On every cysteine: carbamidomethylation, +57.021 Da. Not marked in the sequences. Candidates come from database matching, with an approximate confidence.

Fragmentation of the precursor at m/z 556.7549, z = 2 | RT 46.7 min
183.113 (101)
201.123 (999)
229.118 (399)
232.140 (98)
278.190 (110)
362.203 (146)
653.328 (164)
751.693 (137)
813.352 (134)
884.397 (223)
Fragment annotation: 362.203 (y3), 653.328 (y6), 813.352 (y7), 884.397 (y8), 229.118 (b2), 201.123 (a2)
Candidate: DLACGYASQK (confidence 0.90)
PTMs: only the fixed ones
Monoisotopic mass: 1111.4968 Da
Error: -1.4 ppm
Cleavages seen: 4 of 9
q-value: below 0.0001
Species: Pseudomonas aeruginosa
Neutral mass: 1111.495 Da

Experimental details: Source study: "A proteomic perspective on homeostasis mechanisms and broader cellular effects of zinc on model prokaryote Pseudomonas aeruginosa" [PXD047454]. The sample derives from Pseudomonas aeruginosa PAO1. The sample: material: cells; medium: M9 minimal medium; time: 16 h (mid-log phase). The protease here was trypsin. Which instrument? Q Exactive.